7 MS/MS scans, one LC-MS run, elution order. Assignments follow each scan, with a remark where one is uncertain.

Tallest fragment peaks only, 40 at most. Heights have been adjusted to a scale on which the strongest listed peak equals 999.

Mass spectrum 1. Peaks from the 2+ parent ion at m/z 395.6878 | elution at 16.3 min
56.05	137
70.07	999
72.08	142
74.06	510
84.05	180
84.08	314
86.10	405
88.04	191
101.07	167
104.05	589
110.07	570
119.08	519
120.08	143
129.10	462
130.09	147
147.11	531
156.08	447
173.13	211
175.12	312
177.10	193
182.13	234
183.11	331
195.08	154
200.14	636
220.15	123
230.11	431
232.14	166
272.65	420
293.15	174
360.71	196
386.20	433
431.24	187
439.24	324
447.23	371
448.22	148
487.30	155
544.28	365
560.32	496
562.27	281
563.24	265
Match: NIDSEGR, probability 90%
Modifications: none; Mass error: -0.8 ppm; Precursor neutral mass: 789.361 Da
Explained peaks: imm. E-18 = 84.05, imm. L/I = 86.10, imm. D = 88.04, y(1) = 175.12, a(2) = 200.14, y(2) = 232.14, y(4) = 448.22, y(5) = 563.24

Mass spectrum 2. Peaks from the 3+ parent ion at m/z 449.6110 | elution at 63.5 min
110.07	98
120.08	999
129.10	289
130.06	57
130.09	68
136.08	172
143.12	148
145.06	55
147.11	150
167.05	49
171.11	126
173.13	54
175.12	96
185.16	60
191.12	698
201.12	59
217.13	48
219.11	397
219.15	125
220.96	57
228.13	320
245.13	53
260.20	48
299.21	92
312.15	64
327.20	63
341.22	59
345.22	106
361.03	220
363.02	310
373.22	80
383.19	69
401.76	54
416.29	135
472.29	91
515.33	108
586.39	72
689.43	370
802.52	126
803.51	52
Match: AFVAGVLPFKVAK, probability 90%
Modifications: none; Mass error: -0.8 ppm; Precursor neutral mass: 1345.811 Da
Explained peaks: imm. F = 120.08, y(1)-18 = 129.10, y(1)-17 = 130.09, VA-28 internal = 143.12, y(1) = 147.11, VA internal = 171.11, a(2) = 191.12, y(2)-17 = 201.12, PF-28 internal = 217.13, b(2) = 219.11, VAG internal = 228.13, PF internal = 245.13, y(3)-18 = 299.21, VAGV internal = 327.20, AGVL internal = 341.22, y(6)^2 = 345.22, PFK internal = 373.22, y(7)^2 = 401.76, PFKV internal = 472.29, y(10)^2 = 515.33, y(6) = 689.43, y(7) = 802.52

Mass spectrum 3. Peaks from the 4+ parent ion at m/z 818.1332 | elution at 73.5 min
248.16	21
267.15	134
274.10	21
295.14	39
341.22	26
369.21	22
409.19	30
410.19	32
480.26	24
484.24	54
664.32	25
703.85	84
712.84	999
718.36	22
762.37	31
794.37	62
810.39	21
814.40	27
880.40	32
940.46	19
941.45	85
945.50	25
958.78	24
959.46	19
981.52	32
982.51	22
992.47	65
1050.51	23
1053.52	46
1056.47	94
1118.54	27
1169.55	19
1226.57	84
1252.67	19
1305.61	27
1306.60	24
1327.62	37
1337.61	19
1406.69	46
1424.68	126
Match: FFTGDVFGYHGYTFANLGEHEFVEEKTK, probability 60%
Precursor neutral mass: 3268.504 Da
Explained peaks: y(2) = 248.16, a(2) = 267.15, b(2) = 295.14, y(25)^3 = 958.78, y(26)^3 = 992.47, y(19)^2 = 1118.54

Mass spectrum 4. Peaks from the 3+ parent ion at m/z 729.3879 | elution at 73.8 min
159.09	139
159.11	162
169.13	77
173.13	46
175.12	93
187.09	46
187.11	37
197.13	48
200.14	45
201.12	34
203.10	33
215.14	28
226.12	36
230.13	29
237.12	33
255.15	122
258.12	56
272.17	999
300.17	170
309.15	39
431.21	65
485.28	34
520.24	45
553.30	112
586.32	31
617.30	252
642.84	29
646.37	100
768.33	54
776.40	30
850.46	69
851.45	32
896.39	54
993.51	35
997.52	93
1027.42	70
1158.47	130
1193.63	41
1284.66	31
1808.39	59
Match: AWLKEHVEPVFGFPQFVR, probability 90%
Modifications: none; Mass error: -2.5 ppm; Precursor neutral mass: 2185.142 Da
Explained peaks: imm. W = 159.09, y(1) = 175.12, a(2) = 230.13, b(2) = 258.12, b(10)-18^2 = 586.32, y(5) = 646.37, y(6)-17 = 776.40, y(7) = 850.46, b(8) = 993.51, y(8) = 997.52, y(10) = 1193.63

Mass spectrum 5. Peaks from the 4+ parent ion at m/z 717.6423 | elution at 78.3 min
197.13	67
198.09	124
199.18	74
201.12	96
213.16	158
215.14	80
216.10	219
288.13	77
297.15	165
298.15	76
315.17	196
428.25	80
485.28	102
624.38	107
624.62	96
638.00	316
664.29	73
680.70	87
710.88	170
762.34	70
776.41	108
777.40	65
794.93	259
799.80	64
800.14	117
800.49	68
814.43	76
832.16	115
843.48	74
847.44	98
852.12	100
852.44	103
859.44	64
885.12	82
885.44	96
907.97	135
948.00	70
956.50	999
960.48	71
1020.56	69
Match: NTVLLTWKPPEPAPETPFIYRLER, probability 90%
Modifications: none; Mass error: +0.7 ppm; Precursor neutral mass: 2866.540 Da
Explained peaks: LT-18 internal = 197.13, b(2)-18 = 198.09, TV internal = 201.12, VL internal = 213.16, LT internal = 215.14, b(2) = 216.10, TW internal = 288.13, b(3)-18 = 297.15, b(3) = 315.17, b(4) = 428.25, b(6)-18 = 624.38, y(16)^3 = 638.00, y(17)^3 = 680.70, y(11)^2 = 710.88, y(19)^3 = 776.41, y(13)^2 = 794.93, y(14)^2 = 859.44, y(15)^2 = 907.97, y(16)-17^2 = 948.00, y(16)^2 = 956.50, y(17)^2 = 1020.56

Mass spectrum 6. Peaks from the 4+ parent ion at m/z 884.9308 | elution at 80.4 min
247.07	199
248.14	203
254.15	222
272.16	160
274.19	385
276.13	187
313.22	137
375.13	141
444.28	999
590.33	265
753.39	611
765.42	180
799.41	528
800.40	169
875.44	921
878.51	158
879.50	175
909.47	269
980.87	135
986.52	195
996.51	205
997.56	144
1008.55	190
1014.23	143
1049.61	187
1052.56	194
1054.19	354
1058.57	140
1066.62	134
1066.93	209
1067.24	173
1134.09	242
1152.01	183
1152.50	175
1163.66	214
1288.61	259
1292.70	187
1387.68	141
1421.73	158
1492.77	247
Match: AAHSEGNTTAGLDMREGTIGDM[Oxidation]AILGITESFQVK, probability 30%; AAHSEGNTTAGLDM[Oxidation]REGTIGDMAILGITESFQVK, probability 30%
Precursor neutral mass: 3535.694 Da
Explained peaks, taking the likeliest candidate: y(5)-18 = 590.33, y(9) = 1008.55, b(23)^2 = 1152.01
Probably co-isolated: GLPLVDDGGWNTVPISK/2 at m/z 884.46, with y(4) = 444.28, y(10) = 1058.57, y(12) = 1288.61, y(13) = 1387.68

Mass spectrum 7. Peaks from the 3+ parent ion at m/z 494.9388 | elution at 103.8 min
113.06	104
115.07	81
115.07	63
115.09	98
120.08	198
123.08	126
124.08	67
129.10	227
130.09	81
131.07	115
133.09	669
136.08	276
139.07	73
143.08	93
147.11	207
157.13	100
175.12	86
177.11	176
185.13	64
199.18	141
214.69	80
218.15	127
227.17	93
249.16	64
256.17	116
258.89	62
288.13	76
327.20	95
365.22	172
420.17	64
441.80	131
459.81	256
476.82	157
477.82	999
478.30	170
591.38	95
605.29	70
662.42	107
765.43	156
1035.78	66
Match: AALYGELCALLFAK, probability 99%
Modifications: none; Mass error: -0.4 ppm; Precursor neutral mass: 1481.795 Da
Explained peaks: a(2) = 115.09, imm. F = 120.08, y(1)-18 = 129.10, y(1)-17 = 130.09, imm. Y = 136.08, b(2) = 143.08, y(1) = 147.11, y(2) = 218.15, b(3) = 256.17, LCA internal = 288.13, y(3) = 365.22, y(4) = 478.30, y(5) = 591.38, b(6) = 605.29, y(6) = 662.42, y(7) = 765.43

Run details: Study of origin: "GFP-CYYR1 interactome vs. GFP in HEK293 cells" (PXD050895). Sample source (organism): Homo sapiens. Recorded for this sample: strain: HEK293; material: cell lysate; extract: GFP-Trap affinity pull-down. The peptides come from proteins digested with trypsin. Mass spectrometer Q Exactive HF-X, fragmentation HCD.